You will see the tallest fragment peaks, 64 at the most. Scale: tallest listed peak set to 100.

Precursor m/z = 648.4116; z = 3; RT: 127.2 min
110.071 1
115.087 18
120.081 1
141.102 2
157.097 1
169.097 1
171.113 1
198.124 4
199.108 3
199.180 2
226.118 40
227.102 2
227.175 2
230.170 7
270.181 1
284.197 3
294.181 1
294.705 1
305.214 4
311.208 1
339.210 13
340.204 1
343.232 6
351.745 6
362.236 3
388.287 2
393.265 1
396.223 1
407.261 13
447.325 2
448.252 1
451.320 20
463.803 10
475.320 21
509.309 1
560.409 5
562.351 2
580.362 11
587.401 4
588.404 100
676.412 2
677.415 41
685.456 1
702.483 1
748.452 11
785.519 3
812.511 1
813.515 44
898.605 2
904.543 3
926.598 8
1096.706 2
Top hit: [+304.2071]-GLLPQLLGVAPEK[+304.2071]
ID confidence: 0.80
Runners-up: [+304.2071]-GLIPQLIGVAPEK[+304.2071], 0.15
Neutral mass: 1942.213 Da
Peak annotations for the leading candidate:
b3: 588.404
b5: 813.515
y3: 677.415
PQ internal: 226.118
b2: 475.320
y1: 451.320
y3²⁺: 339.210
y2: 580.362
y4: 748.452
b6: 926.598
a3: 560.409
PQ-CO internal: 198.124
cleaved tag: 305.214
b1: 362.236
a5: 785.519
y6: 904.543
PE-CO internal: 199.108
LLG internal: 284.197
a2: 447.325
b8: 1096.706
LL-CO internal: 199.180
PE internal: 227.102
AP-CO internal: 141.102
y2-H2O: 562.351
a6: 898.605
LL internal: 227.175
GV internal: 157.097
LGV internal: 270.181
PQLLG internal: 509.309
LG internal: 171.113
AP internal: 169.097
b4: 685.456

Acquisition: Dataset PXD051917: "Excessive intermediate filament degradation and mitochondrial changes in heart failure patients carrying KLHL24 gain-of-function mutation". Sample organism: Homo sapiens. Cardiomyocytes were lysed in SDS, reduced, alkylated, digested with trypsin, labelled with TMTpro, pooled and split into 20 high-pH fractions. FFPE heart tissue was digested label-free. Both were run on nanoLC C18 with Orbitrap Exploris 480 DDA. Protein digestion was performed with trypsin. Instrument used: Orbitrap Exploris 480. Fragmentation used: HCD.